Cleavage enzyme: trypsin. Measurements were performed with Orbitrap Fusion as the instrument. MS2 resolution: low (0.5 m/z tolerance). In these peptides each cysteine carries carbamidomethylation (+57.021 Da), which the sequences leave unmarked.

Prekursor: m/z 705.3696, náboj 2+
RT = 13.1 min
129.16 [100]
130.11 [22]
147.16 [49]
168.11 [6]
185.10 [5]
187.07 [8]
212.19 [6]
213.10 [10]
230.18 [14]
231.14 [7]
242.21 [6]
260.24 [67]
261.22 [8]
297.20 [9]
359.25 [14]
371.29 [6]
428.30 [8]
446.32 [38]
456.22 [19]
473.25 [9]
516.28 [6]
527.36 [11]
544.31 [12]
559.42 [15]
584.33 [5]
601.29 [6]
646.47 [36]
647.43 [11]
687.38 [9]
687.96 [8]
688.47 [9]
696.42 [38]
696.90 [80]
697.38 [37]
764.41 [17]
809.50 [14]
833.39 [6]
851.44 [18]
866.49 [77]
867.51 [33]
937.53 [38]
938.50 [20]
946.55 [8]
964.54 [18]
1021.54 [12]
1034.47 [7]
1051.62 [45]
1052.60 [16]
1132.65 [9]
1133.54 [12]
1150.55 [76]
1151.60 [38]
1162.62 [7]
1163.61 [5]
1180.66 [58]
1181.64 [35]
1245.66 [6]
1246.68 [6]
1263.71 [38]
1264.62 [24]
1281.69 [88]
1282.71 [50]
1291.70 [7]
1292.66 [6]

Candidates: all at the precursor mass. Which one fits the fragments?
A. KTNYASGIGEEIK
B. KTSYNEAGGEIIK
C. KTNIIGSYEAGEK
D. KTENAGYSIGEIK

Chosen: D (KTENAGYSIGEIK).

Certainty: very strong, 99%
Ion assignments: 129.16 -> y1-H2O+, 1281.69 -> y12+, 866.49 -> y8+, 1150.55 -> b11+, 260.24 -> y2+, 1180.66 -> y11+, 1282.71 -> y12+ isotope, 147.16 -> y1+, 1051.62 -> y10+, 1263.71 -> b12+, 446.32 -> y4+, 1151.60 -> b11+ isotope, 696.42 -> prec-H2O++, 937.53 -> y9+, 646.47 -> y6+, 1181.64 -> y11+ isotope, 867.51 -> y8+ isotope, 938.50 -> y9+ isotope, 456.22 -> b4-NH3+, 851.44 -> b8+, 964.54 -> b9+, 764.41 -> b7+, 1052.60 -> y10+ isotope, 559.42 -> y5+, 230.18 -> b2+, 809.50 -> y7+, 359.25 -> b3+, 1021.54 -> b10+, 544.31 -> b5+, 1133.54 -> b11-NH3+, 527.36 -> b5-NH3+, 647.43 -> y6+ isotope, 213.10 -> b2-NH3+, 1132.65 -> b11-H2O+, 473.25 -> b4+, 946.55 -> b9-H2O+, 428.30 -> y4-H2O+, 1162.62 -> y11-H2O+, 1034.47 -> y10-NH3+, 371.29 -> y3-H2O+, 242.21 -> y2-H2O+, 833.39 -> b8-H2O+, 601.29 -> b6+, 1245.66 -> b12-H2O+, 212.19 -> b2-H2O+, 516.28 -> a5+, 584.33 -> b6-NH3+